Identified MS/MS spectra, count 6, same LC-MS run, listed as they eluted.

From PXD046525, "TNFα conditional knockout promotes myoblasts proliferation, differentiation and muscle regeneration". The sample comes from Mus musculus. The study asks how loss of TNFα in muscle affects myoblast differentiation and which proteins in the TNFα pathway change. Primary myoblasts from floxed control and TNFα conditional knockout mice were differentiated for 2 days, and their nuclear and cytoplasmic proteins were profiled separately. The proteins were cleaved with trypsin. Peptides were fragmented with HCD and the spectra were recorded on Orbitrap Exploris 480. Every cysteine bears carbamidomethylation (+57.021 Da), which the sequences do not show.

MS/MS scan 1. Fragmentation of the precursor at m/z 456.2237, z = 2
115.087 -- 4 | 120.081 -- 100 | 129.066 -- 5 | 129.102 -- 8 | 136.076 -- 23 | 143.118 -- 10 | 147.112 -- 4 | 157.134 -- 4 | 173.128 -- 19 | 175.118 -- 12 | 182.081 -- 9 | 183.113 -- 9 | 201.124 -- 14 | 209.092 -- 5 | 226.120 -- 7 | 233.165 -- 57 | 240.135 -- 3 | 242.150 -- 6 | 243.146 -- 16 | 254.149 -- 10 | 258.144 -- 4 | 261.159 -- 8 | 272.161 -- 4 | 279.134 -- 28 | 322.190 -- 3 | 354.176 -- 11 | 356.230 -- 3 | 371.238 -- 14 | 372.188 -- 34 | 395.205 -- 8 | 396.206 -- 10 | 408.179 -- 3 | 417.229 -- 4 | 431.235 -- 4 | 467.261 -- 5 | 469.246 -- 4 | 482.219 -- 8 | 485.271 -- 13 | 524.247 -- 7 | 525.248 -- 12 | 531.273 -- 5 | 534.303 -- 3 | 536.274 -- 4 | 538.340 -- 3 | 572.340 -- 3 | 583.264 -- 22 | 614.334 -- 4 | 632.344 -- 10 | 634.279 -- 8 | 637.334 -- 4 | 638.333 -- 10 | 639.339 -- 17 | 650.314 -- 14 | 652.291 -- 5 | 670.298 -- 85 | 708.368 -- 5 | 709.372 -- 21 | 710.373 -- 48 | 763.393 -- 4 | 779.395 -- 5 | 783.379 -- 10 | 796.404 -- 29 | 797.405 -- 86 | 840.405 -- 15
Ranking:
- AGLSTCFR (0.99)
Matched intensity: 30% | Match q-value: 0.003
Fragment annotation: imm. F at 120.081, b2 at 129.066, y1 at 175.118, int. GLS-H2O at 240.135, b3 at 242.150, int. GLS at 258.144, y2 at 322.190, y3 at 482.219, y4 at 583.264, y5-H2O at 652.291, y5 at 670.298, y6 at 783.379, y7 at 840.405

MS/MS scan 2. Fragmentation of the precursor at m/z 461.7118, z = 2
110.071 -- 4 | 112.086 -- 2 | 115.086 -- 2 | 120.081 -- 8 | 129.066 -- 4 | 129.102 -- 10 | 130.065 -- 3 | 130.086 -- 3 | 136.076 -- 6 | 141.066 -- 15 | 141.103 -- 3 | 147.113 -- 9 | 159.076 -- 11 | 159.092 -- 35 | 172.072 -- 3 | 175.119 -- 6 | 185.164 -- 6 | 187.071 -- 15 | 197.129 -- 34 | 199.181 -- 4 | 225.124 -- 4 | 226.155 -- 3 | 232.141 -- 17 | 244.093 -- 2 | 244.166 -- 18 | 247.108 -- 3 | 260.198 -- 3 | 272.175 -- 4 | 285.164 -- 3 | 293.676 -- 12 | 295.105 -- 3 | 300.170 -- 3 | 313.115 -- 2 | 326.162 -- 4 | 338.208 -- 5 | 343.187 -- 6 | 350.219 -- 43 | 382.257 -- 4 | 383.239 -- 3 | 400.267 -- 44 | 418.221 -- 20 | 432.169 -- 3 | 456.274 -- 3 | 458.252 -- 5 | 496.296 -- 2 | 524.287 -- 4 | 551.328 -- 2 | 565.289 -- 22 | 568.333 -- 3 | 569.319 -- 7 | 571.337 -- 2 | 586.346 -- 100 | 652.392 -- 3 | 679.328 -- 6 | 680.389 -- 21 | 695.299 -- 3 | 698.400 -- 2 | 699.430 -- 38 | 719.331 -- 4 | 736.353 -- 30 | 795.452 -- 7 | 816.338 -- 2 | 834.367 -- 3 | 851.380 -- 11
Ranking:
- ADGNFWGR (0.99)
Matched intensity: 28% | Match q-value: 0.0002
Fragment annotation: imm. R-NH3 at 112.086, imm. F at 120.081, a2 at 159.076, imm. W at 159.092, y1 at 175.119, b2 at 187.071, y2 at 232.141, b3 at 244.093, y3 at 418.221, y4 at 565.289, y5 at 679.328, y6-NH3 at 719.331, y6 at 736.353, y7 at 851.380

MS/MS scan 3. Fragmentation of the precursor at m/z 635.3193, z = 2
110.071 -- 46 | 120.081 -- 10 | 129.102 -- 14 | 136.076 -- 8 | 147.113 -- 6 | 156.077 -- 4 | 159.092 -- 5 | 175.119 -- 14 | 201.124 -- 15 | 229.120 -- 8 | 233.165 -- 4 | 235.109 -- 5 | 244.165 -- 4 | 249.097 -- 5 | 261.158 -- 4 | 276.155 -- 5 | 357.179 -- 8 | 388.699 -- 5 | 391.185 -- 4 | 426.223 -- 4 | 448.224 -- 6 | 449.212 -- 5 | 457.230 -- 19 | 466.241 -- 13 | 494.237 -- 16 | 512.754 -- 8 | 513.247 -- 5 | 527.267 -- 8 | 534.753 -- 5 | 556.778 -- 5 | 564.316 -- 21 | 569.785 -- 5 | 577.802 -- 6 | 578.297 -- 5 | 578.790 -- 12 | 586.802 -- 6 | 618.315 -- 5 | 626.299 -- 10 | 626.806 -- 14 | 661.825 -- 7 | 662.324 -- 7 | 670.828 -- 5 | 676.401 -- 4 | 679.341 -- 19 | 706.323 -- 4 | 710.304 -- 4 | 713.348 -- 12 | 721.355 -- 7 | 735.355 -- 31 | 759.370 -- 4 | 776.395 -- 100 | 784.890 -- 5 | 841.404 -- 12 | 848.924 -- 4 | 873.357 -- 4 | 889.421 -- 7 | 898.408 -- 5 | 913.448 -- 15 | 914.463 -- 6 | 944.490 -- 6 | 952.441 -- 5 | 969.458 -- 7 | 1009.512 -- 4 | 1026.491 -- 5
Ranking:
- DLQHPN(deam)EFIR (0.90)
Matched intensity: 56% | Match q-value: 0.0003
Fragment annotation: imm. H at 110.071, imm. F at 120.081, y1 at 175.119, a2 at 201.124, b2 at 229.120, int. FI-CO at 233.165, int. FI at 261.158, b3 at 357.179, y6 2+ at 388.699, y7-H2O 2+ at 448.224, y7 2+ at 457.230, a4 at 466.241, b4 at 494.237, y4 at 564.316, y9 2+ at 577.802, parent-NH3 2+ at 626.806, y5-NH3 at 662.324, y5 at 679.341, b6 at 706.323, y6-NH3 at 759.370, y6 at 776.395, y7 at 913.448

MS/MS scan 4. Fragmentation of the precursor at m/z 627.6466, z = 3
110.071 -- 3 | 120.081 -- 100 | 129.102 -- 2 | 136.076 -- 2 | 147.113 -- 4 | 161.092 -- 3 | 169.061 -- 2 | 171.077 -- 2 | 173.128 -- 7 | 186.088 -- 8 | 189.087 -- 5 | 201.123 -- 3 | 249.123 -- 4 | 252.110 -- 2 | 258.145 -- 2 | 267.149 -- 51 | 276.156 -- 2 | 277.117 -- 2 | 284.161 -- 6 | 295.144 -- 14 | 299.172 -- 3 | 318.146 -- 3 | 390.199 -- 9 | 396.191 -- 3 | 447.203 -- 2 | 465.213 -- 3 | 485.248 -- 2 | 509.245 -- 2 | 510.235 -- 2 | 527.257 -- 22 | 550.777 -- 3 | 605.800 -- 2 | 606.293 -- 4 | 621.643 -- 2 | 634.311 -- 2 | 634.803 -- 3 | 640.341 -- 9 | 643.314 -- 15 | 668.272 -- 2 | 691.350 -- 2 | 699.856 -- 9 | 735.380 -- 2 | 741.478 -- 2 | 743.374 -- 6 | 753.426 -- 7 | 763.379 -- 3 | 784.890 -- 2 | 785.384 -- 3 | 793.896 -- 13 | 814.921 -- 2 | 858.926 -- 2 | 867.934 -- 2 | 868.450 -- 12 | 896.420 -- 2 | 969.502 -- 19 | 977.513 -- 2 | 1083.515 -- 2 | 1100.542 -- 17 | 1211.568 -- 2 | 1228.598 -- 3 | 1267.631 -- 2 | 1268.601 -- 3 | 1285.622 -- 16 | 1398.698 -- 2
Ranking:
- FFTSIGQMTDLIHNEK (0.99)
Matched intensity: 92% | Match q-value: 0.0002
Fragment annotation: imm. H at 110.071, imm. F at 120.081, y1-H2O at 129.102, y1 at 147.113, int. TS-CO at 161.092, int. TS-H2O at 171.077, int. SI-CO at 173.128, int. GQ at 186.088, int. TS at 189.087, int. SI at 201.123, int. FT at 249.123, int. HN at 252.110, y2-H2O at 258.145, a2 at 267.149, y2 at 276.156, b2 at 295.144, int. IGQ at 299.172, y3 at 390.199, b3 at 396.191, b4-H2O at 465.213, y4-H2O at 509.245, y4-NH3 at 510.235, y4 at 527.257, y9 2+ at 550.777, y10-H2O 2+ at 605.800, y10-NH3 2+ at 606.293, parent-H2O 3+ at 621.643, y11-H2O 2+ at 634.311, y11-NH3 2+ at 634.803, y5 at 640.341, y11 2+ at 643.314, y12-NH3 2+ at 691.350, y12 2+ at 699.856, y13 2+ at 743.374, y6 at 753.426, b7-H2O at 763.379, y14-H2O 2+ at 784.890, y14-NH3 2+ at 785.384, y14 2+ at 793.896, y7 at 868.450, y8 at 969.502, y9-NH3 at 1083.515, y9 at 1100.542, y10-NH3 at 1211.568, y10 at 1228.598, y11-NH3 at 1268.601, y11 at 1285.622, y12 at 1398.698

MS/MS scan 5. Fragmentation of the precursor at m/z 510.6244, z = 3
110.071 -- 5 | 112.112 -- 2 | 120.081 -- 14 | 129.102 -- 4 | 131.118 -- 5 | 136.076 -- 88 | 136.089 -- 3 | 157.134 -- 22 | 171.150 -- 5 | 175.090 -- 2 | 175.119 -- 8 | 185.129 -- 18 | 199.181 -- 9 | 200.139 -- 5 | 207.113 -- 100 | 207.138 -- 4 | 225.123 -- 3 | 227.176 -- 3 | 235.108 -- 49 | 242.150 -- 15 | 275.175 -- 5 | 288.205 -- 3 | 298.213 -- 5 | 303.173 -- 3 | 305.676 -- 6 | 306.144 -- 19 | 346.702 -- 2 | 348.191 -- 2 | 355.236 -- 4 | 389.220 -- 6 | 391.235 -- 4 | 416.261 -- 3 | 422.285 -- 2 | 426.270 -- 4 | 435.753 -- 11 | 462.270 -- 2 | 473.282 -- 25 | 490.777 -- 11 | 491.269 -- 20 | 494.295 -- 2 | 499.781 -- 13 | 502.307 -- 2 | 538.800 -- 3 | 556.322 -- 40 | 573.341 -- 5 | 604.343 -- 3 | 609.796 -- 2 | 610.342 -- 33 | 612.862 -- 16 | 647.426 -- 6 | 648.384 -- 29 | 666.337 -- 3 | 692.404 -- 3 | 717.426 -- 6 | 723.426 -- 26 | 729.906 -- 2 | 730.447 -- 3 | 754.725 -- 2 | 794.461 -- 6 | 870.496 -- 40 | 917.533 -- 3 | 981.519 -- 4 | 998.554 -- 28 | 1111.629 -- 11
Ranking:
- AYAIIQFLHGQLR (0.99)
Matched intensity: 86% | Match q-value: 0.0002
Fragment annotation: imm. H at 110.071, imm. F at 120.081, imm. Y at 136.076, int. AI-CO at 157.134, y1 at 175.119, int. AI at 185.129, int. II-CO at 199.181, a2 at 207.113, int. II at 227.176, b2 at 235.108, int. IQ at 242.150, y2 at 288.205, int. AII at 298.213, y5 2+ at 305.676, b3 at 306.144, int. YAI at 348.191, int. IIQ at 355.236, int. IQF at 389.220, y3 at 416.261, int. AIIQ at 426.270, y7 2+ at 435.753, y4 at 473.282, y8-NH3 2+ at 491.269, y8 2+ at 499.781, y9 2+ at 556.322, y5 at 610.342, y10 2+ at 612.862, y11 2+ at 648.384, y6 at 723.426, y7 at 870.496, y8-NH3 at 981.519, y8 at 998.554, y9 at 1111.629

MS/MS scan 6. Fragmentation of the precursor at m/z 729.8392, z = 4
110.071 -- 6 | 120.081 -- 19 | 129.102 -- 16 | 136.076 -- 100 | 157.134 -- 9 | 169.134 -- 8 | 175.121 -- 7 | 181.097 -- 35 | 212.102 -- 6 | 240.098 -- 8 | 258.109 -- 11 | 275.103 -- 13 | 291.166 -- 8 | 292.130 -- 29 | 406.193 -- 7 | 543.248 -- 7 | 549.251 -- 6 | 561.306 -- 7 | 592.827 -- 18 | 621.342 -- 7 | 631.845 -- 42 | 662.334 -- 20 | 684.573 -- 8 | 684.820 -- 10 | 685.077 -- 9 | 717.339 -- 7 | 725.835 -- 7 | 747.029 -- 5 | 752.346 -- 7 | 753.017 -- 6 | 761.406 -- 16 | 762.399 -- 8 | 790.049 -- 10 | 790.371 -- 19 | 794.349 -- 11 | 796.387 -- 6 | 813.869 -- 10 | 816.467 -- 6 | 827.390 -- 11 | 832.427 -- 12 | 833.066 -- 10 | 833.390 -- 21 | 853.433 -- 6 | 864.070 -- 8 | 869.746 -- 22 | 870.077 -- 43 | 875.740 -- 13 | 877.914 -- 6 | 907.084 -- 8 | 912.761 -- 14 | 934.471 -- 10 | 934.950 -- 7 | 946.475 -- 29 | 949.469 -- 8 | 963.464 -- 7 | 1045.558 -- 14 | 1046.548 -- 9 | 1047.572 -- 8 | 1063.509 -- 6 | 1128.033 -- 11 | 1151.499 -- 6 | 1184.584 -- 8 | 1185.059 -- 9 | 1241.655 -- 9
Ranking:
- YQQELEEEIKELYENFCKHN(deam)GSK (0.98)
Matched intensity: 34% | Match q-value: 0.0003
Fragment annotation: imm. H at 110.071, imm. F at 120.081, y1-H2O at 129.102, imm. Y at 136.076, b2-NH3 at 275.103, y3 at 291.166, b2 at 292.130, y4 at 406.193, y5 at 543.248, y18 3+ at 752.346, y19 3+ at 790.049, y13 2+ at 813.869, y20 3+ at 833.066, y21 3+ at 875.740, y14 2+ at 877.914, y15 2+ at 934.471, y17 2+ at 1063.509, y18 2+ at 1128.033